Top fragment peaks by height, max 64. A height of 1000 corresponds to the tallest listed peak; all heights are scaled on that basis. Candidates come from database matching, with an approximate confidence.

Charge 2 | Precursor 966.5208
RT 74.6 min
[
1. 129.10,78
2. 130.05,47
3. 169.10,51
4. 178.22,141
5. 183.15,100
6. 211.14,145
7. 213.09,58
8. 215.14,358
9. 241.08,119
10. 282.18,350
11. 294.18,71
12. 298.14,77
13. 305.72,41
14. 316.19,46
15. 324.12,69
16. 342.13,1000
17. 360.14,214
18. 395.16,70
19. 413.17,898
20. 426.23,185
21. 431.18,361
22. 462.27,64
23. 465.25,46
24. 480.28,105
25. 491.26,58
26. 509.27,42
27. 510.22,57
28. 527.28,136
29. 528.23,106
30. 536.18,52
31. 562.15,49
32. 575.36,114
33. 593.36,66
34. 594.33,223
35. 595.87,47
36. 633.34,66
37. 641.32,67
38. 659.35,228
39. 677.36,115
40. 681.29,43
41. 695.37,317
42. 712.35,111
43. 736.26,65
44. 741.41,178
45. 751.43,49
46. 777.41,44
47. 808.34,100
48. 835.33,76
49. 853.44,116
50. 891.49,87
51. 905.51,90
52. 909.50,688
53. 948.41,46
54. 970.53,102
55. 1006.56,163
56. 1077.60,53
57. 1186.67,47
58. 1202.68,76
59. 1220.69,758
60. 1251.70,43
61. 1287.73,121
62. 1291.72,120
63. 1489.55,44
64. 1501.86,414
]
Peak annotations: 342.13 (b3-H2O) | 413.17 (b4-H2O) | 1220.69 (y12) | 909.50 (y9) | 1501.86 (y15) | 431.18 (b4) | 215.14 (y2) | 282.18 (int(APL)) | 594.33 (int(PAPAEK)) | 360.14 (b3) | 426.23 (int(PAEK)) | 741.41 (y7) | 211.14 (int(PL)) | 527.28 (int(PAEKT)) | 1291.72 (y13) | 241.08 (b2-H2O) | 712.35 (b7) | 528.23 (b5) | 480.28 (int(PLAPT)) | 183.15 (int(PL-CO)) | 891.49 (y9-H2O) | 298.14 (int(PAE)) | 1202.68 (y12-H2O) | 641.32 (b6) | 593.36 (int(PLAPTI)) | 510.22 (b5-H2O) | 169.10 (int(AP)) | 751.43 (y15(2+)) | 130.05 (b1) | 316.19 (y3)
Possible sequences: {"(ac)-SETAPLAPTIPAPAEKTPV": 0.99}
Monoisotopic mass: 1931.0252 Da
Error: +1.0 ppm
Explained intensity: 71%
Backbone bonds with an ion: 10 of 18
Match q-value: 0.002
Protein: Histone H1.3 (H1-3, P16402)
Position in protein: 2-20
Protein's organism: Homo sapiens
Measured neutral mass: 1931.027 Da
Residues the ladder does not order: E2-T3, P8-I10, P11-A12, P13-K16, P18-V19

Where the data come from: In terms of species, the sample is from Homo sapiens. Sample details: extract: HLA-I bound peptides (immunoprecipitation). Sample preparation did not include digestion with a protease. These are HCD spectra acquired on Orbitrap Fusion Lumos.